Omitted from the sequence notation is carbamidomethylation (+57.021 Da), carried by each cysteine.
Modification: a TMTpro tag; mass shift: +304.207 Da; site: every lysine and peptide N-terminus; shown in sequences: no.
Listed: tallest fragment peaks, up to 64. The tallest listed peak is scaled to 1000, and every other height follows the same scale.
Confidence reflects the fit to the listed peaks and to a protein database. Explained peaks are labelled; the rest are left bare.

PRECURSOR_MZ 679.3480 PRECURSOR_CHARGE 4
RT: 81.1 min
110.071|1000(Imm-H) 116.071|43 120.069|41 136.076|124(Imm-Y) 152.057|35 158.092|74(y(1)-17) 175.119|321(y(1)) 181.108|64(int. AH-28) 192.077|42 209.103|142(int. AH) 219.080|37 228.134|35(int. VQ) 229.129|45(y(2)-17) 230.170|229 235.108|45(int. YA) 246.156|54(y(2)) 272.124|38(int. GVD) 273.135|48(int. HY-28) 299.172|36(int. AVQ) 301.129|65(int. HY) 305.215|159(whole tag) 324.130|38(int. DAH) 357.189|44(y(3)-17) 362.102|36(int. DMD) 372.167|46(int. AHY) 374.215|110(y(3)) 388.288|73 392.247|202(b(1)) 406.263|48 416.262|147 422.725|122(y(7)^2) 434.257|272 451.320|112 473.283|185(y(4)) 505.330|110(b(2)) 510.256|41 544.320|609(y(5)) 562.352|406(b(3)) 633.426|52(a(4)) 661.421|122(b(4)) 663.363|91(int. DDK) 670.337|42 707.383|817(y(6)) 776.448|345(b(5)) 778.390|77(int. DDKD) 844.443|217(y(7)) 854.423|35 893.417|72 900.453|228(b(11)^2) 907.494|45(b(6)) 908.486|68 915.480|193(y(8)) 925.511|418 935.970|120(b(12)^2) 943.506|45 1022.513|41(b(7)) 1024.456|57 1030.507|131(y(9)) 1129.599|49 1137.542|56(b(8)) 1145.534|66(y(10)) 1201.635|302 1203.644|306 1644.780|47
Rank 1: SLGVDMDDKDDAHYAVQAR
Reliability: almost certain, 99%
Molecular formula: C103[13C]14H186N28[15N]4O39S
Matched intensity: 73%
Cleavages seen: 18 of 18
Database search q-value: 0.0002
Species: Homo sapiens
Observed mass: 2713.363 Da
Residues whose order the peaks leave open: none

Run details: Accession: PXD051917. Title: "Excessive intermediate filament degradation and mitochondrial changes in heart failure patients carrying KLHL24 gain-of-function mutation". The specimen is from Homo sapiens. The protease used was trypsin. The instrument was Orbitrap Exploris 480, and the fragmentation method was HCD.